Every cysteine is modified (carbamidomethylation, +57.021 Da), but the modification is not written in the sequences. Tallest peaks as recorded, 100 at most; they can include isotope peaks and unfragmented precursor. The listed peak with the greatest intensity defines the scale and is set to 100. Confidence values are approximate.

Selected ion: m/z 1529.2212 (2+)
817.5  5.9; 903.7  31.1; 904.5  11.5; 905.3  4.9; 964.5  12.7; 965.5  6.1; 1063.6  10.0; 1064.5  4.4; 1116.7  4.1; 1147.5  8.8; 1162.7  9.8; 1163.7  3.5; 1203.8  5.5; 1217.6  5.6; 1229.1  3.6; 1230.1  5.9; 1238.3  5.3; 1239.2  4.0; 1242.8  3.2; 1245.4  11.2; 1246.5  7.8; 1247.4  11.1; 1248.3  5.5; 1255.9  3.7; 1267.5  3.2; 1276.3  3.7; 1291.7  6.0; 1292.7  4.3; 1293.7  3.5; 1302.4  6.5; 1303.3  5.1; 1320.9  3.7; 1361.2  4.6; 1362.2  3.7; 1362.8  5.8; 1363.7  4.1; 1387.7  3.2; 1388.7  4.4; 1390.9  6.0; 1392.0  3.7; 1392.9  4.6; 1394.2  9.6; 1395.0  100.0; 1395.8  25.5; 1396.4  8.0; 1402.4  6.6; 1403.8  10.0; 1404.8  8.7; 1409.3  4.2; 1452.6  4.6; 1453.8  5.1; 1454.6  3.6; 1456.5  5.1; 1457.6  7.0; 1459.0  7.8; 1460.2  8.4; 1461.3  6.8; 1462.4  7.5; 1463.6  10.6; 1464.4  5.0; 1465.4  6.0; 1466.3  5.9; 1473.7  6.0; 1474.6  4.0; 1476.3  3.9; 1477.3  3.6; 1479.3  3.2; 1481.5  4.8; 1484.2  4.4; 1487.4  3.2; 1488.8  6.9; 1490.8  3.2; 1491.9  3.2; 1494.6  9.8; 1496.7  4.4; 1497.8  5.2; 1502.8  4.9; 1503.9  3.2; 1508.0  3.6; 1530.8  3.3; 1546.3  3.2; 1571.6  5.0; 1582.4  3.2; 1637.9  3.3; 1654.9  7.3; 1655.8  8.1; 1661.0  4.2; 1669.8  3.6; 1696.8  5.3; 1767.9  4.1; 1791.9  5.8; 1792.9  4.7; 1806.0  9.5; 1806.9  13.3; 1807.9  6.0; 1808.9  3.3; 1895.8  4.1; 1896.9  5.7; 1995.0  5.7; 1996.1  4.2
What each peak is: 817.5 y8, 964.5 y9 +F, 1063.6 y10 +V, 1162.7 y11 +V, 1291.7 y12 +E, 1362.8 y13 +A, 1654.9 y15 +EY, 1791.9 y16 +H, 1147.5 y21^2+, 1247.4 y23^2+ +SL, 1403.8 b12, 1995.0 b17, 1637.9 y15-NH3, 965.5 y9 isotope, 1064.5 y10 isotope, 1163.7 y11 isotope, 1292.7 y12 isotope, 1363.7 y13 isotope, 1404.8 b12 isotope, 1655.8 y15 isotope, 1792.9 y16 isotope, 1996.1 b17 isotope
Candidate: SYWQSLGISPFHEYAEVVFTANDSGPR 0.90
Modified residues: none
Calculated mass: 3056.4305 Da
Precursor mass error: -0.9 ppm
Intensity explained: 21%
Cleavages seen: 10 of 26
Taxon: Equus caballus
Order taken from the database: S1-Q4, S5-L6, G7-F11, E13-Y14, T20-R27

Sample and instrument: The origin of the sample is Equus caballus. Tissue homogenized in RIPA buffer, SDS-PAGE, gel bands excised, in-gel trypsin digestion; nanoLC on PepMap C18 with a 60 min gradient, Orbitrap Fusion positive mode, DDA with CID ion-trap MS/MS. Protease used: trypsin. Data acquired on Orbitrap Fusion. Fragment masses are of low resolution, good to about 0.5 m/z.